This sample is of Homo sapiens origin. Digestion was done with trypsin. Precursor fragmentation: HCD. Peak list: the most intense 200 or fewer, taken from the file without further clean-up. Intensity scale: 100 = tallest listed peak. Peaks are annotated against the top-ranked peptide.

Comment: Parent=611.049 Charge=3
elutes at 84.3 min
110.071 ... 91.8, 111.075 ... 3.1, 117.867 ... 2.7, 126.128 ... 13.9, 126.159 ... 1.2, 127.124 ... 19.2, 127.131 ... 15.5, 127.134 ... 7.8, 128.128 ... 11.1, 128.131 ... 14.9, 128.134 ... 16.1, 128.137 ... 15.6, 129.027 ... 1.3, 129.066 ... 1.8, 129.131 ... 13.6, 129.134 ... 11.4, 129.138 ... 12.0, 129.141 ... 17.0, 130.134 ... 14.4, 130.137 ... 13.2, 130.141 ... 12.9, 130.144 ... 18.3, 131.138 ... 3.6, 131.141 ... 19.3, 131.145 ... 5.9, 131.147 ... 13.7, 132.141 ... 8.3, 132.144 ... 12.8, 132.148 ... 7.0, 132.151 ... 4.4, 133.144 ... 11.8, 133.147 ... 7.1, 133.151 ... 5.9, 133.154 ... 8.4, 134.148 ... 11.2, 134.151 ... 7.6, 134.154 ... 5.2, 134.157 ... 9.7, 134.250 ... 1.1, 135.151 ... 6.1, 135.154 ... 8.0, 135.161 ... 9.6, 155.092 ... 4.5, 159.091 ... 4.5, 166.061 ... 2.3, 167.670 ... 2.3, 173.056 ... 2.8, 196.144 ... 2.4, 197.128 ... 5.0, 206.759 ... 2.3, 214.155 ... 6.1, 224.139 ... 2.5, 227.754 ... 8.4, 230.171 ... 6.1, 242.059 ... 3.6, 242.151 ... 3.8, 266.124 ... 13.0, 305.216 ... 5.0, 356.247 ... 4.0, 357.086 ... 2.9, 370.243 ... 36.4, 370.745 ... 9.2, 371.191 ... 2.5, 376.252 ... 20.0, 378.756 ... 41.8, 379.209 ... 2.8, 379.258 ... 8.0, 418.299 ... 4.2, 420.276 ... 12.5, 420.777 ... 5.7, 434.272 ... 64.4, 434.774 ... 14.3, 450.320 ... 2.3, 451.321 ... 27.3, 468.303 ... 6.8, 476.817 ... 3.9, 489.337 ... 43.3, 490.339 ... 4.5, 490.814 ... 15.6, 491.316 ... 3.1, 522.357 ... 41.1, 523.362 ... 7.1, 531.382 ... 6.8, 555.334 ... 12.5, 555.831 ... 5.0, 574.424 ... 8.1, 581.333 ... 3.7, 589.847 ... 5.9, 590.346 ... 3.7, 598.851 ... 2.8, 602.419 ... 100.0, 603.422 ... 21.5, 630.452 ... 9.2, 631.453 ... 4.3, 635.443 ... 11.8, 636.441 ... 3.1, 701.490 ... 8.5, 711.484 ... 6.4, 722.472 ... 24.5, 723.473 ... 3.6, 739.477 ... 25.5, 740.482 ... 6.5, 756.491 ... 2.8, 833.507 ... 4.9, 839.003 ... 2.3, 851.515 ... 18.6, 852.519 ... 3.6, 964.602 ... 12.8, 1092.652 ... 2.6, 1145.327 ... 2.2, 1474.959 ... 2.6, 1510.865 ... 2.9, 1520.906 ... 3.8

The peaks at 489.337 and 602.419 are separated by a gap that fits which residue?
Observed difference: 113.082. Matching residue: leucine or isoleucine (L/I). Residue mass: 113.084.

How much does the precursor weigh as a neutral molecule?
1830.125 Da, from (m/z − 1.00728) × 3.

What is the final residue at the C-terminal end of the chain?
It is lysine (K).

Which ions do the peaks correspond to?
451.32 = y1 +K[TMTpro], 522.36 = y2 +A, 635.44 = y3 +L, 722.47 = y4 +S, 851.52 = y5 +E, 964.60 = y6 +L, 1092.65 = y7 +Q, 376.25 = b1 +[TMTpro]-A, 489.34 = b2 +L, 602.42 = b3 +L, 739.48 = b4 +H, 370.24 = b4++, 434.27 = b5++ +Q, 490.81 = b6++ +L, 555.33 = b7++ +E, 598.85 = b8++ +S, 833.51 = y5-H2O, 589.85 = b8-H2O++, 574.42 = a3, 711.48 = a4, 214.16 = int. QL-CO, 242.15 = int. QL, 266.12 = int. HQ, 371.19 = int. QLE, 379.21 = int. LHQ, 110.07 = immonium H, 305.22 = tag ion, 126.13 = tag reporter, 127.12 = tag reporter, 127.13 = tag reporter, 127.13 = tag reporter, 128.13 = tag reporter, 128.13 = tag reporter, 128.13 = tag reporter, 128.14 = tag reporter, 129.13 = tag reporter, 129.13 = tag reporter, 129.14 = tag reporter, 129.14 = tag reporter, 130.13 = tag reporter, 130.14 = tag reporter, 130.14 = tag reporter, 130.14 = tag reporter, 131.14 = tag reporter, 131.14 = tag reporter, 131.15 = tag reporter, 131.15 = tag reporter, 132.14 = tag reporter, 132.14 = tag reporter, 132.15 = tag reporter, 132.15 = tag reporter, 133.14 = tag reporter, 133.15 = tag reporter, 133.15 = tag reporter, 133.15 = tag reporter, 134.15 = tag reporter, 134.15 = tag reporter, 134.15 = tag reporter, 134.16 = tag reporter, 135.15 = tag reporter, 135.15 = tag reporter, 135.16 = tag reporter, 111.08 = immonium H 13C, 370.75 = b4++ 13C, 434.77 = b5++ 13C, 490.34 = b2 13C, 491.32 = b6++ 13C, 523.36 = y2 13C, 555.83 = b7++ 13C, 590.35 = b8-H2O++ 13C, 603.42 = b3 13C, 636.44 = y3 13C, 723.47 = y4 13C, 740.48 = b4 13C, 852.52 = y5 13C

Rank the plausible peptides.
[TMTpro]-ALLHQLESLAK[TMTpro] (very high)

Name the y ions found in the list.
y1, y2, y3, y4, y5, y6 and y7.

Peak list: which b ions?
b1, b2, b3, b4, b5, b6, b7 and b8.

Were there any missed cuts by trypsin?
It has none.